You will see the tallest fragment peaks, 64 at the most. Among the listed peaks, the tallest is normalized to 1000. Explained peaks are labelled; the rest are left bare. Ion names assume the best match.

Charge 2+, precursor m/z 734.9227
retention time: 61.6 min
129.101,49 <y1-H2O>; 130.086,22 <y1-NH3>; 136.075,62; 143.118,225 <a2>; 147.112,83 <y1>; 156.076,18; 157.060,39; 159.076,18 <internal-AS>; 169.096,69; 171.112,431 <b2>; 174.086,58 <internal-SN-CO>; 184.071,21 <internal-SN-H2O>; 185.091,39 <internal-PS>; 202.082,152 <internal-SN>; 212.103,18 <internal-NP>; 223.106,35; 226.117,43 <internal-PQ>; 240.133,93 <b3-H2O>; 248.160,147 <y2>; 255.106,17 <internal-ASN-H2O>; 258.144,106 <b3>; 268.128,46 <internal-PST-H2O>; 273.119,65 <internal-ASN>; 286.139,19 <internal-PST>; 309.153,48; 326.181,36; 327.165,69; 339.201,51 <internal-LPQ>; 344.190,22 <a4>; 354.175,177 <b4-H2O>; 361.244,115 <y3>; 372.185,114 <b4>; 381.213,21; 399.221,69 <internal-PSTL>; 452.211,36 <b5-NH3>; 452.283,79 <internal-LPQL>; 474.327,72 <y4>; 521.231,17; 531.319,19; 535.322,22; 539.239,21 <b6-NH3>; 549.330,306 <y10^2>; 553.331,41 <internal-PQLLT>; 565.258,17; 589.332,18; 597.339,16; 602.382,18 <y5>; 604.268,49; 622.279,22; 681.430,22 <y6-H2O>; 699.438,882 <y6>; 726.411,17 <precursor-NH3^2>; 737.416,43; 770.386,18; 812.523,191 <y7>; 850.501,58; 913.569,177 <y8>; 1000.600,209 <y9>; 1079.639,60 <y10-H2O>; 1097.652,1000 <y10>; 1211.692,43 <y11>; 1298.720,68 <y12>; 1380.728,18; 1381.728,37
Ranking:
1. VASNPSTLPQLLTK	99%
Mods: none; Molecular formula: C65H113N17O21; Monoisotopic mass: 1467.8297 Da; Matched intensity: 88%; Backbone bonds with an ion: 12 of 13; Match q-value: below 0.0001; Source protein: 26S proteasome non-ATPase regulatory subunit 5 (100121384, A0A7M7G656); Precursor neutral mass: 1467.831 Da; Stretches of unproven order: V1-A2

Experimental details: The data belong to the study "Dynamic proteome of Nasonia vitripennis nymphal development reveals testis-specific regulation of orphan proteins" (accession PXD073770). organism=Nasonia vitripennis. Protein digestion was performed with trypsin. Source instrument: Q Exactive HF.